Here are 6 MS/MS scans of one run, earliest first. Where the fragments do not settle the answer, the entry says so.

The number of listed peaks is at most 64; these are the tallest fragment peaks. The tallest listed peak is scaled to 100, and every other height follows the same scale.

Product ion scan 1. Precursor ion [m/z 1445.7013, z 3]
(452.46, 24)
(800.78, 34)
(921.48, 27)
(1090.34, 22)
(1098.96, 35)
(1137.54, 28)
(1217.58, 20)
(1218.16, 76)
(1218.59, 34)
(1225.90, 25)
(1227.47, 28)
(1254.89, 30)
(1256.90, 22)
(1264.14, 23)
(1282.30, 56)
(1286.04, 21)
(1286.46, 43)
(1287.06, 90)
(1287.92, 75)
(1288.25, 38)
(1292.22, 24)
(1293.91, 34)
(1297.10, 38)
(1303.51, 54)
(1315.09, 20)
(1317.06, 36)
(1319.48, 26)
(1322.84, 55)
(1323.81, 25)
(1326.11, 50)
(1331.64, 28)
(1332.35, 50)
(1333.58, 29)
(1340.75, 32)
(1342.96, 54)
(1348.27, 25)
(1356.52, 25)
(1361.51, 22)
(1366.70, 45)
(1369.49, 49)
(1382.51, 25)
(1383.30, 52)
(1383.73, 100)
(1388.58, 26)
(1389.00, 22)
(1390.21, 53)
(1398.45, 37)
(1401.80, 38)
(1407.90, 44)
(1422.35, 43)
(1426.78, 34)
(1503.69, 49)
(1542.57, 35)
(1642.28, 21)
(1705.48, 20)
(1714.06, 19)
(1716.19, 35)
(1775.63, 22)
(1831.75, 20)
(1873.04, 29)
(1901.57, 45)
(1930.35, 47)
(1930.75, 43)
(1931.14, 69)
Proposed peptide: no peptide assigned

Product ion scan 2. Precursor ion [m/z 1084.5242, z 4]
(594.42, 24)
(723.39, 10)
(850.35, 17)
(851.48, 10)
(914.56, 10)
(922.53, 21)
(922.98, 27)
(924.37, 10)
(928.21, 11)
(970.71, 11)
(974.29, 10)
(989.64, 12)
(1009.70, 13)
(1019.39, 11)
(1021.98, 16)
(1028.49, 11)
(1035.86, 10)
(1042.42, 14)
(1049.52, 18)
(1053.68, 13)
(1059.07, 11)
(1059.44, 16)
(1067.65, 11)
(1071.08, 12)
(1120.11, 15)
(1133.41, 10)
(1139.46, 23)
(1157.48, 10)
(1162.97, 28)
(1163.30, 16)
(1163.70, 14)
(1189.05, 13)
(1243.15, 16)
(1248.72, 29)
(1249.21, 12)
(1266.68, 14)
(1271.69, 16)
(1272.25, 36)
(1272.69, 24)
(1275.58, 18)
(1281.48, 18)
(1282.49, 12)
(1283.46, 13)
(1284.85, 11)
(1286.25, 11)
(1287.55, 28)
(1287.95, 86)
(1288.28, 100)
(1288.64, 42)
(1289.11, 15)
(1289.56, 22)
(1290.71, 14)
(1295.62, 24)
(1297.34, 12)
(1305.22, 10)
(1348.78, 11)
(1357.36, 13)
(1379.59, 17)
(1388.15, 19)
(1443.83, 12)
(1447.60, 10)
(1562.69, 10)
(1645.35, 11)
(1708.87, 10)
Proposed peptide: no reliable match

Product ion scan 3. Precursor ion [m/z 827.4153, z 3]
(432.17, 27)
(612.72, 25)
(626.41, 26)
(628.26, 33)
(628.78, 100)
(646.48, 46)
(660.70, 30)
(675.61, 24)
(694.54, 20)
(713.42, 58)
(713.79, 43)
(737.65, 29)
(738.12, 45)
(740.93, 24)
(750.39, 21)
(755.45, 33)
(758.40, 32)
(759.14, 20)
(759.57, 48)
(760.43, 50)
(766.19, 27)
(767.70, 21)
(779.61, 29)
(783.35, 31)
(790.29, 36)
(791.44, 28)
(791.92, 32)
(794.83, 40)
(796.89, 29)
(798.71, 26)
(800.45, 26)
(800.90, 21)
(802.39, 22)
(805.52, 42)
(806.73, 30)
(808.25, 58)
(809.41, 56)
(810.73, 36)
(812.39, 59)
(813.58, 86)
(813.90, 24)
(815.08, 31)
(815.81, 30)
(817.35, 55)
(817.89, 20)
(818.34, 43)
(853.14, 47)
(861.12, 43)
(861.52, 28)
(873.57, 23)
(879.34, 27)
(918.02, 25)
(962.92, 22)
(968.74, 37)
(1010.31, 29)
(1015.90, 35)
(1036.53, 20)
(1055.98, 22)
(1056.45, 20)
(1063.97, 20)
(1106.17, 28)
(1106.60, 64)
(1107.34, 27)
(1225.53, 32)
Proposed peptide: SSSSVEKNYELPDGQ[Deamidated]VITIGAER
Confidence: 30%
Competing matches: SSSSVEKN[Deamidated]YELPDGQVITIGAER - 10%
Fragment ions (best match):
432.17  y_4
646.48  y_6
759.57  y_7
628.78  y_12^2
750.39  y_14^2
798.71  y_22^3
612.72  b_11^2
861.52  b_16^2
918.02  b_17^2
968.74  b_18^2
802.39  b_8-17

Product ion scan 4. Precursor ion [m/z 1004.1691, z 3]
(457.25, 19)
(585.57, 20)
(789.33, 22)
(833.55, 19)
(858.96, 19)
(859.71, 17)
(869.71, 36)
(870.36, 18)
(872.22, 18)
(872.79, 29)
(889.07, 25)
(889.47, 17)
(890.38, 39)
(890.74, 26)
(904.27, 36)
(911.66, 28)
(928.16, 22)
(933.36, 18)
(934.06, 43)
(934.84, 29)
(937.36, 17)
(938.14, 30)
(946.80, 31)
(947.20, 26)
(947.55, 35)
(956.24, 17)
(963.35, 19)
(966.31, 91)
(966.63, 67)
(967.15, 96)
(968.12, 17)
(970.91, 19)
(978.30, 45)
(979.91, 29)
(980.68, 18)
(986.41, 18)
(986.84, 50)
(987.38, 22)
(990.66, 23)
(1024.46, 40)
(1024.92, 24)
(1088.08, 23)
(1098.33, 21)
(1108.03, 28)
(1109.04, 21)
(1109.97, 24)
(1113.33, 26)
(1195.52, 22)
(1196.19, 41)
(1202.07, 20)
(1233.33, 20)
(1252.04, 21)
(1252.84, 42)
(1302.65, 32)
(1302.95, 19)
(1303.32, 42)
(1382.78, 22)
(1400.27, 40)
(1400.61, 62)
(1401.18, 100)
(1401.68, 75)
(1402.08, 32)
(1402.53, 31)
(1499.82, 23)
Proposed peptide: LPPVTLGDGISSSQSASGHQTAWFGAPGQR as its M+1 isotope
Confidence: 45%
Competing matches: LPPVTLGDGISSSQ[Deamidated]SASGHQTAWFGAPGQR - 15%; LPPVTLGDGISSSQSASGHQ[Deamidated]TAWFGAPGQR - 10%
Fragment ions (best match):
457.25  y_4
1499.82  y_14
937.36  y_18^2
1024.46  y_20^2
1195.52  y_24^2
1252.04  y_25^2
1400.61  y_28^2
934.06  y_28^3
966.31  y_29^3

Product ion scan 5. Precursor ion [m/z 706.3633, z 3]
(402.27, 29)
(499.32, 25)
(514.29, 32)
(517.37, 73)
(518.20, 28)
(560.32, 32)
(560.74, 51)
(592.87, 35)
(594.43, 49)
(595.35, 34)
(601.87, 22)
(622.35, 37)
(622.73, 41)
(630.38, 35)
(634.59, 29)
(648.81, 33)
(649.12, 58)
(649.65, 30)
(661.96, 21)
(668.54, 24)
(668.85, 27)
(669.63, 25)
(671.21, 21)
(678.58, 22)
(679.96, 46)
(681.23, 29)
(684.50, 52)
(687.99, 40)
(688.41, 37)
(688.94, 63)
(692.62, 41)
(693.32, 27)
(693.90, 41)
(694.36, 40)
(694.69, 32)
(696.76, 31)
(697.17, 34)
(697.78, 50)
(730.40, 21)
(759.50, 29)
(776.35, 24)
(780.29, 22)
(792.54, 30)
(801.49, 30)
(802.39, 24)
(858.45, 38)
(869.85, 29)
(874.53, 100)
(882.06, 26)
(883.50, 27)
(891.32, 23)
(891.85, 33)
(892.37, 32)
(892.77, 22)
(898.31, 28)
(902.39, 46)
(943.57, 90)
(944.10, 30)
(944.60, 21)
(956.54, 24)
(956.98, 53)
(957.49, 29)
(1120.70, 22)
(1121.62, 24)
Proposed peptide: AKENAPC[Propionamide]IVFVDEIDAVGR
Confidence: 70%
Fragment ions:
402.27  y_4
517.37  y_5
630.38  y_6
759.50  y_7
874.53  y_8
1120.70  y_10
560.74  y_10^2
514.29  b_5
622.73  b_11^2
679.96  b_12^2
858.45  b_15^2
943.57  b_17^2
499.32  b_9^2 or y_5-18
518.20  y_5 M+1

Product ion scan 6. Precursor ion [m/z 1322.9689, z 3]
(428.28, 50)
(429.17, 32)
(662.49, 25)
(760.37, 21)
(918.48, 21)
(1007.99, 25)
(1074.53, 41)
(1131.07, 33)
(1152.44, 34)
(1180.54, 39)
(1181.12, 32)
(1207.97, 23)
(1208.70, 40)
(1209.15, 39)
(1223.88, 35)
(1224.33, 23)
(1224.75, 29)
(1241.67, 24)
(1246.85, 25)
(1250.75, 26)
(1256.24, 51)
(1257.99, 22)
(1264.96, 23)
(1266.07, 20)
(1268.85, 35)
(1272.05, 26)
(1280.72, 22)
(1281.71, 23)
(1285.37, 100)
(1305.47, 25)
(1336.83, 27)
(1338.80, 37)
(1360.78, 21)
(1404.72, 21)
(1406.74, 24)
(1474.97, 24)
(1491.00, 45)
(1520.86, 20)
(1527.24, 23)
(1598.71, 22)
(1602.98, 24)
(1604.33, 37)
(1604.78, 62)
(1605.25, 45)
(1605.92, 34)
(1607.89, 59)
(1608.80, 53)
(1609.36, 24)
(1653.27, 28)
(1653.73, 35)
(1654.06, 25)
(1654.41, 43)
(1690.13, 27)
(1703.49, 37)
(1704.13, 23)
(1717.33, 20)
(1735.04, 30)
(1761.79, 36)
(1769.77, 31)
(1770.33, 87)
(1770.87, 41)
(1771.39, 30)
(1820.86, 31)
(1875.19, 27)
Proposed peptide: DAPMFVVGVN[Deamidated]EHEYKSDLDIVSNASC[Carbamidomethyl]TTNC[Carbamidomethyl]LAPLAK
Confidence: 35%
Competing matches: DAPMFVVGVNEHEYKSDLDIVSN[Deamidated]ASC[Carbamidomethyl]TTNC[Carbamidomethyl]LAPLAK - 5%
Fragment ions (best match):
428.28  y_4
1406.74  y_13
1520.86  y_14
1607.89  y_15
1604.33  y_29^2
1653.73  y_30^2
1703.49  y_31^2
760.37  b_7
1074.53  b_19^2
1131.07  b_20^2
1223.88  b_22^2
1491.00  b_27^2
1598.71  b_29^2
1735.04  b_31^2
1770.33  b_32^2
1875.19  b_34^2
1250.75  b_34^3
1007.99  b_18-18^2
1272.05  b_23-18^2
1608.80  y_15 M+1

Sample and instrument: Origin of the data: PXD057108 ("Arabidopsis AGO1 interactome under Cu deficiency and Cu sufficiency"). This one is from Arabidopsis thaliana. Experimental condition: strain: Col-0; material: seedlings; time: 12 days growth; extract: Strep-Tactin affinity purification of TST-AGO1 complexes. The protease used was trypsin. Acquisition details: instrument Orbitrap Fusion, fragmentation CID. MS2 resolution: low (0.5 m/z tolerance).